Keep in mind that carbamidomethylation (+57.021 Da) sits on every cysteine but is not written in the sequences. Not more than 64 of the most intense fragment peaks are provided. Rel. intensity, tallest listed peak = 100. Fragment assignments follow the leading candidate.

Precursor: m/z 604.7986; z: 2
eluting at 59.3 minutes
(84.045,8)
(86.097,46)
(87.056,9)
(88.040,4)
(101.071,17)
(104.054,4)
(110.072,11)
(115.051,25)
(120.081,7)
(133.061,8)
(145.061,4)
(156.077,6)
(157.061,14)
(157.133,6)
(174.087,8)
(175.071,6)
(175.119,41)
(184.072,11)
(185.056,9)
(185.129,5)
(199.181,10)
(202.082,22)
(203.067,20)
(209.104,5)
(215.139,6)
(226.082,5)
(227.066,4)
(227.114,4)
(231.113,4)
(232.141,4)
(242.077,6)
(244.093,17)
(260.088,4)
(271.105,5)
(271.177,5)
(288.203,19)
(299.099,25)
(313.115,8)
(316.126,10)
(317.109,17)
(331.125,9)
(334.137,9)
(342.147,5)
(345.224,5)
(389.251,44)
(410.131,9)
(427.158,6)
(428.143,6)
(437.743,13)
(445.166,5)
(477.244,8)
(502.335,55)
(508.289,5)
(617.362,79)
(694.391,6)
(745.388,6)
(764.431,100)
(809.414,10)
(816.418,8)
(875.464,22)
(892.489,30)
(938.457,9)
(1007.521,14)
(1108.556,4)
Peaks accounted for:
y1 +R	175.119
y2 +I	288.203
y3 +T	389.251
y4 +L	502.335
y5 +D	617.362
y6 +F	764.431
y7 +Q	892.489
y8 +D	1007.521
b2 +GG	115.051
b3 +S	202.082
b4 +D	317.109
b5 +Q	445.166
y2-NH3	271.177
y7-NH3	875.464
y7-H2O++	437.743
b3-H2O	184.072
b4-H2O	299.099
b5-H2O	427.158
b5-NH3	428.143
a2	87.056
a3	174.087
internal GS	145.061
internal SD-CO	175.071
internal SD-H2O	185.056
internal SD	203.067
internal LT	215.139
internal GSD-H2O	242.077
internal DQ	244.093
internal GSD	260.088
internal SDQ-H2O	313.115
internal SDQ	331.125
immonium Q-NH3	84.045
immonium L/I	86.097
immonium D	88.040
immonium Q	101.071
immonium F	120.081
Interpretation: GGSDQFDLTIR
Assignment confidence: 0.99
Formula: C51H81N15O19 | Intensity explained: 79% | Protein's organism: Paracoccus denitrificans | Precursor neutral mass: 1207.583 Da

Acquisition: The biological material was derived from Paracoccus denitrificans PD1222. Sample conditions: strain: PD1222; material: cells; time: mid-exponential phase; extract: SDS lysate, tryptic peptides (SP3). Proteolysis: trypsin. Acquired on Q Exactive.